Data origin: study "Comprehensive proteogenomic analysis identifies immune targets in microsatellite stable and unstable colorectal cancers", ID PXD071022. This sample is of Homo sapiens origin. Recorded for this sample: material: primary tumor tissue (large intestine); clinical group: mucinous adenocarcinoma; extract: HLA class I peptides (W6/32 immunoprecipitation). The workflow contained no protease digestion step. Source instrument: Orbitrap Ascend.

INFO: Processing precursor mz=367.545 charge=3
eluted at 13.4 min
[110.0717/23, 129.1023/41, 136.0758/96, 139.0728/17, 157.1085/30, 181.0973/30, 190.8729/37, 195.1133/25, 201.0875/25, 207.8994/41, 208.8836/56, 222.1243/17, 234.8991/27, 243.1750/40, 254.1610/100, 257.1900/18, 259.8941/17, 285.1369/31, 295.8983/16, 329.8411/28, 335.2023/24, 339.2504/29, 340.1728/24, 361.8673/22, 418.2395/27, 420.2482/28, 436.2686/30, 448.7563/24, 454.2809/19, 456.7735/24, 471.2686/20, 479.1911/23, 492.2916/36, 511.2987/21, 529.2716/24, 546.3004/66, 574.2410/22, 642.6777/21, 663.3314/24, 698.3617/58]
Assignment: RPISTQRTAA (99%)
Theoretical neutral mass: 1099.6098 Da
Share of listed intensity explained: 27%
Bond coverage: 5 of 9
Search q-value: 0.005
Source protein: Microtubule-associated protein RP/EB family member 1 (MAPRE1, Q15691)
Organism: Homo sapiens
Peaks accounted for: 254.1610 (b2) | 546.3004 (y5) | 436.2686 (b4-H2O) | 339.2504 (a3) | 420.2482 (b7++) | 418.2395 (y4) | 529.2716 (y5-NH3) | 361.8673 (precursor-NH3+++) | 454.2809 (b4)